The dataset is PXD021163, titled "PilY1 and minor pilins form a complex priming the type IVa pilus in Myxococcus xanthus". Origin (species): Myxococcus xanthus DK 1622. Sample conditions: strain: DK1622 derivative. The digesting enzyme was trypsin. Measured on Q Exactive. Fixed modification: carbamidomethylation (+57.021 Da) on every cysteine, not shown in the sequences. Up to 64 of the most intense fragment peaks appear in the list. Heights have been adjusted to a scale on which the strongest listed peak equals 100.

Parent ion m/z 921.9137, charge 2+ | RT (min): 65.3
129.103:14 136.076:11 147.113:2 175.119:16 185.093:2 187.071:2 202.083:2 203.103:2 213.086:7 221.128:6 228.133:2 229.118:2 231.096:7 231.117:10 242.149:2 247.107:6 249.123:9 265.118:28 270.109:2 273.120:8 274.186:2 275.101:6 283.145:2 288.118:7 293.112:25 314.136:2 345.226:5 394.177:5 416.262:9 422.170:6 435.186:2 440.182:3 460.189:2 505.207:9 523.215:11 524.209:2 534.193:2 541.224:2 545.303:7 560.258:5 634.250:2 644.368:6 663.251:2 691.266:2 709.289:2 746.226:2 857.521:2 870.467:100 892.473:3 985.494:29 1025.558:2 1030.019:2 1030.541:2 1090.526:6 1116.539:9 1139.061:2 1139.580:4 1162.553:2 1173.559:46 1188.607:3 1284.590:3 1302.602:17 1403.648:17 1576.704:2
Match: EYFTEGMDPEVEAAVR
Match probability: 99%
Could also be: none
PTMs: none | Chemical formula: C80H119N19O29S | Calculated monoisotopic mass: 1841.8142 Da | Mass error: -0.7 ppm | Matched intensity: 78% | Backbone bonds with an ion: 13 of 15 | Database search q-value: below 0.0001 | Protein: Glutamyl-tRNA(Gln) amidotransferase subunit A (gatA, Q1DCA3) | Protein positions: 266-281 | Taxon: Myxococcus xanthus | Observed mass: 1841.813 Da | Stretches of unproven order: E1-Y2, P9-E10
Fragment matches: y(1) +R = 175.119; y(2) +V = 274.186; y(3) +A = 345.226; y(4) +A = 416.262; y(5) +E = 545.303; y(6) +V = 644.368; y(8) +PE = 870.467; y(9) +D = 985.494; y(10) +M = 1116.539; y(11) +G = 1173.559; y(12) +E = 1302.602; y(13) +T = 1403.648; b(2) +EY = 293.112; b(3) +F = 440.182; b(4) +T = 541.224; y(12)-H2O = 1284.590; b(2)-H2O = 275.101; b(3)-H2O = 422.170; b(4)-H2O = 523.215; b(6)-H2O = 709.289; a(2) = 265.118; internal DP-CO = 185.093; internal EG = 187.071; internal TE-CO = 203.103; internal DP = 213.086; internal FT-CO = 221.128; internal EV = 229.118; internal TE = 231.096; internal AAV = 242.149; internal FT = 249.123; internal TEG-H2O = 270.109; internal TEG = 288.118; internal FTEG = 435.186; immonium Y = 136.076